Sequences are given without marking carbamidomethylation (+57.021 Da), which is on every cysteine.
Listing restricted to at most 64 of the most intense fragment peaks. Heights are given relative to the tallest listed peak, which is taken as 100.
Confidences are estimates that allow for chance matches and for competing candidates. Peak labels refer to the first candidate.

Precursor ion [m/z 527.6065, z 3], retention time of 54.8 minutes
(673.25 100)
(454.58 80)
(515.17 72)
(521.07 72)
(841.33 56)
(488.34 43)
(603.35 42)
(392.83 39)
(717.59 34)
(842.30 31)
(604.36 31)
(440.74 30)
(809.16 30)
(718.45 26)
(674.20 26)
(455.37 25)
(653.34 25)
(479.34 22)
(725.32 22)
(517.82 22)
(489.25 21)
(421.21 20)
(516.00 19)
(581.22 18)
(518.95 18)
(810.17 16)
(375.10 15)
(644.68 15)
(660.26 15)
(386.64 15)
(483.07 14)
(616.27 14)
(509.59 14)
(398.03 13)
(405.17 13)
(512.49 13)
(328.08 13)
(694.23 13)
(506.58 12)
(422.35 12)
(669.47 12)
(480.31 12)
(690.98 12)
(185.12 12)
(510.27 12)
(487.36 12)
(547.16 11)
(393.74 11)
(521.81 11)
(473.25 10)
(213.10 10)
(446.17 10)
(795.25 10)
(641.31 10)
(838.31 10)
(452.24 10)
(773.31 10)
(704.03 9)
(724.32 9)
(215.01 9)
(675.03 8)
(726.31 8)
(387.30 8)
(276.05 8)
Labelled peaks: [(276.05, "y2"), (375.10, "y3"), (488.34, "y4"), (616.27, "y5"), (673.25, "y6"), (386.64, "y7²⁺"), (421.21, "b3"), (694.23, "b5"), (809.16, "b6"), (405.17, "b6²⁺"), (454.58, "b7²⁺"), (483.07, "b8²⁺"), (547.16, "b9²⁺"), (653.34, "b11²⁺"), (717.59, "b12²⁺"), (521.81, "parent-H2O³⁺"), (674.20, "y6 isotope"), (810.17, "b6 isotope")]
Putative peptide: RYTWSDVGQLVEK [99%]
Modified residues: none
Intensity explained: 35%
Bond coverage: 9 of 12
Observed mass: 1579.798 Da
Residues the ladder does not order: R1-T3, W4-S5

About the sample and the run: The peptides come from proteins digested with trypsin. Spectra were acquired by CID fragmentation. The fragment scans are low resolution (about ±0.5 m/z).